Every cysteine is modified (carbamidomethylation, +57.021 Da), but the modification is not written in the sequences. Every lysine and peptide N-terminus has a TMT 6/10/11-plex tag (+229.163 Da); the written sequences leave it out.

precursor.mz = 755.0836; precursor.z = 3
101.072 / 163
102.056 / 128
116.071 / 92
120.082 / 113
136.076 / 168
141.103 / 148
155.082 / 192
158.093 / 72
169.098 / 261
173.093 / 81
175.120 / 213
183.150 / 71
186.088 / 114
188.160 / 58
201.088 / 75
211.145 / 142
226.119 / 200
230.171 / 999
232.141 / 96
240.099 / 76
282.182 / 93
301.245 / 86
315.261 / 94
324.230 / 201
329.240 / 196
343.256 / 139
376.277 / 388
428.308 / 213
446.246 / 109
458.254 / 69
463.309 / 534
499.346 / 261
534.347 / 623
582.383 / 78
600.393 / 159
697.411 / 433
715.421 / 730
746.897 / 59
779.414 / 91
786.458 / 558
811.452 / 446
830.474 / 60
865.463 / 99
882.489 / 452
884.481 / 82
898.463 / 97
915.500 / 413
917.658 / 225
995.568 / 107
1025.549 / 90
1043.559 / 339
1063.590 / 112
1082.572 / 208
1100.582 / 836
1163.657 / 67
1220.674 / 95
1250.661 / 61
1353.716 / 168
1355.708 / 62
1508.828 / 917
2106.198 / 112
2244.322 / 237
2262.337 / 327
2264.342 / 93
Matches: {"VVATDAQ(+0.98)QGPALANYASK": "99%"}
PTMs: deamidation on Q7
Chemical formula: C94[13C]8H165N23[15N]2O32
Precursor error: +1.2 ppm
Share of listed intensity explained: 70%
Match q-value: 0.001
Organism: Cupriavidus necator
Neutral mass: 2262.229 Da
Residues whose order the peaks leave open: P10-A11
Peak identities:
101.072 / 163 <imm Q>
102.056 / 128 <?>
116.071 / 92 <?>
120.082 / 113 <?>
136.076 / 168 <imm Y>
141.103 / 148 <internal-PA-CO>
155.082 / 192 <internal-GP>
158.093 / 72 <internal-QG-CO>
169.098 / 261 <internal-PA>
173.093 / 81 <internal-AT>
175.120 / 213 <?>
183.150 / 71 <?>
186.088 / 114 <internal-QG>
188.160 / 58 <?>
201.088 / 75 <internal-AQ(+0.98)>
211.145 / 142 <?>
226.119 / 200 <internal-GPA>
230.171 / 999 <cleaved tag>
232.141 / 96 <?>
240.099 / 76 <?>
282.182 / 93 <internal-PAL>
301.245 / 86 <a1+>
315.261 / 94 <?>
324.230 / 201 <?>
329.240 / 196 <b1+>
343.256 / 139 <?>
376.277 / 388 <y1+>
428.308 / 213 <b2+>
446.246 / 109 <?>
458.254 / 69 <?>
463.309 / 534 <y2+>
499.346 / 261 <b3+>
534.347 / 623 <y3+>
582.383 / 78 <b4-H2O+>
600.393 / 159 <b4+>
697.411 / 433 <y4+>
715.421 / 730 <b5+>
746.897 / 59 <?>
779.414 / 91 <?>
786.458 / 558 <b6+>
811.452 / 446 <y5+>
830.474 / 60 <?>
865.463 / 99 <y6-NH3+>
882.489 / 452 <y6+>
884.481 / 82 <?>
898.463 / 97 <?>
915.500 / 413 <b7+>
917.658 / 225 <?>
995.568 / 107 <y7+>
1025.549 / 90 <b8-H2O+>
1043.559 / 339 <b8+>
1063.590 / 112 <?>
1082.572 / 208 <b9-H2O+>
1100.582 / 836 <b9+>
1163.657 / 67 <y9+>
1220.674 / 95 <?>
1250.661 / 61 <b11-H2O+>
1353.716 / 168 <?>
1355.708 / 62 <?>
1508.828 / 917 <?>
2106.198 / 112 <?>
2244.322 / 237 <?>
2262.337 / 327 <?>
2264.342 / 93 <?>

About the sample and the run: Taxon: Cupriavidus necator H16. The sample: strain: H16; material: cells. Proteins were subjected to digestion with trypsin. Source instrument: Q Exactive. Processing: isotope clusters collapsed and converted to charge 1; other peaks left as measured.